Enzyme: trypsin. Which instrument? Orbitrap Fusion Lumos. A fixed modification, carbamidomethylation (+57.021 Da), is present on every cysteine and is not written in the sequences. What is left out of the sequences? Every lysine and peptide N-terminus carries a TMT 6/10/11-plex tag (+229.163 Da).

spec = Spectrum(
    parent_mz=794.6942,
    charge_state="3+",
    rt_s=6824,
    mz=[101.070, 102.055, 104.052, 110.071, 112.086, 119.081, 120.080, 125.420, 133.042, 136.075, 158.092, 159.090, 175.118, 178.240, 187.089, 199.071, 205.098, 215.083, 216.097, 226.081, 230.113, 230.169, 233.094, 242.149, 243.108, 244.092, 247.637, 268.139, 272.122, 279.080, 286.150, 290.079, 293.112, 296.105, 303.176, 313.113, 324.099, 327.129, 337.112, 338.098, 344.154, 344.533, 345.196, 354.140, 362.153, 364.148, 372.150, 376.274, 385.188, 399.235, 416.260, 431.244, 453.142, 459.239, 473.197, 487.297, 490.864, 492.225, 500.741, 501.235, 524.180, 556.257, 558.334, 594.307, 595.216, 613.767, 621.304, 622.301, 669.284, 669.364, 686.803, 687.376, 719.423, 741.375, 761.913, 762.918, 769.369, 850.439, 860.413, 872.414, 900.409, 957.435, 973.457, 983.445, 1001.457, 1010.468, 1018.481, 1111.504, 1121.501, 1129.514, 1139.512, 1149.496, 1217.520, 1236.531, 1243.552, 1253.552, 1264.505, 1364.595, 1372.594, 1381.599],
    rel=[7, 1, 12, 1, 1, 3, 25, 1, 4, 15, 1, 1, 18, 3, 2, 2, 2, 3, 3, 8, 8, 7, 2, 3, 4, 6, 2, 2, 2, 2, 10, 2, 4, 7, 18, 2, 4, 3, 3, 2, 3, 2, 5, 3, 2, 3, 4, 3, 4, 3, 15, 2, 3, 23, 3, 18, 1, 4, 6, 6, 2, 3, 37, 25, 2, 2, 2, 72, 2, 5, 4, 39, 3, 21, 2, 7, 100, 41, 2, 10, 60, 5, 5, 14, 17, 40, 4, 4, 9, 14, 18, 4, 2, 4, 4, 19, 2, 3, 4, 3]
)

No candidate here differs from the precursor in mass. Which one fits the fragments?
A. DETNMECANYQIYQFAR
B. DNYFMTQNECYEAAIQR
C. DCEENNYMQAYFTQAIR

Selected: B, DNYFMTQNECYEAAIQR.

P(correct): 99%
Peaks accounted for: 769.369 b4, 622.301 b3, 900.409 b5, 850.439 y7, 1010.468 y8, 687.376 y6, 558.334 y5, 120.080 imm. F, 594.307 a3, 459.239 b2, 741.375 a4, 1253.552 y10, 1139.512 y9, 303.176 y2, 487.297 y4, 175.118 y1, 1001.457 b6, 416.260 y3, 136.075 imm. Y, 1129.514 b7, 983.445 b6-H2O, 104.052 imm. M, 872.414 a5, 286.150 y2-NH3, 1121.501 y9-H2O, 230.113 int. TQ, 226.081 int. NE-H2O, 296.105 int. CY-CO, 230.169 tag ion, 101.070 imm. Q, 244.092 int. NE, 345.196 b1, 669.364 y6-H2O, 973.457 a6, 1243.552 b8, 372.150 int. QNE, 133.042 imm. C(cam), 1111.504 b7-H2O, 1372.594 b9, 293.112 int. YE, 1236.531 y10-NH3, 243.108 int. QN, 324.099 int. CY, 344.154 int. TQN, 473.197 int. TQNE, 364.148 int. YEA, 1364.595 y11-NH3, 1381.599 y11, 453.142 int. ECY, 354.140 int. QNE-H2O, 399.235 y3-NH3, 242.149 int. IQ, 216.097 int. NE-CO, 215.083 int. MT-H2O, 233.094 int. MT, 290.079 int. EC, 431.244 a2, 205.098 int. MT-CO, 272.122 int. EAA, 524.180 int. CYEA, 102.055 imm. E, 112.086 imm. R-NH3, 158.092 y1-NH3